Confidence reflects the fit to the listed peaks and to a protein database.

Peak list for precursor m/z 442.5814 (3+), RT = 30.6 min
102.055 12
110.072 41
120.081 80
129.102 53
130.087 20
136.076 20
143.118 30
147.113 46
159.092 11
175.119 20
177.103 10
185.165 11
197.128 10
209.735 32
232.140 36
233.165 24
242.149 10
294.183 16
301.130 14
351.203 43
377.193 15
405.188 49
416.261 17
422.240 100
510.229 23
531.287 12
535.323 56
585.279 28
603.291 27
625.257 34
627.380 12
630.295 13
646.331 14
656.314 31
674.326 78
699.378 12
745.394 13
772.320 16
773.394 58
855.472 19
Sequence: EGVHPTAVIAGFK [0.90]
Elemental formula: C61H96N16O17 | Calculated monoisotopic mass: 1324.7139 Da | Mass error: +6.4 ppm | Share of listed intensity explained: 59% | Bond coverage: 5 of 12 | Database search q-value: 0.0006 | Source protein: T-complex protein 1 subunit alpha (TGGT1_229990, A0A125YJ01) | Organism: Toxoplasma gondii | Residues the ladder does not order: E1-V8
Fragment ions:
a(1)+ 102.055
immonium H 110.072
immonium F 120.081
y(1)-H2O+ 129.102
y(1)-NH3+ 130.087
y(1)+ 147.113
int(IAG) 242.149
y(2)+ 294.183
y(3)+ 351.203
b(4)-H2O+ 405.188
y(4)+ 422.240
y(5)+ 535.323
b(6)-H2O+ 603.291
b(7)-H2O+ 674.326
b(8)-H2O+ 773.394

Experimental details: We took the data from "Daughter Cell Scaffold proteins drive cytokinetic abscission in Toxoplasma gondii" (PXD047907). Species sampled: Toxoplasma gondii GT1. Recorded for this sample: material: tachyzoites. The proteins underwent trypsin digestion. Run on Q Exactive.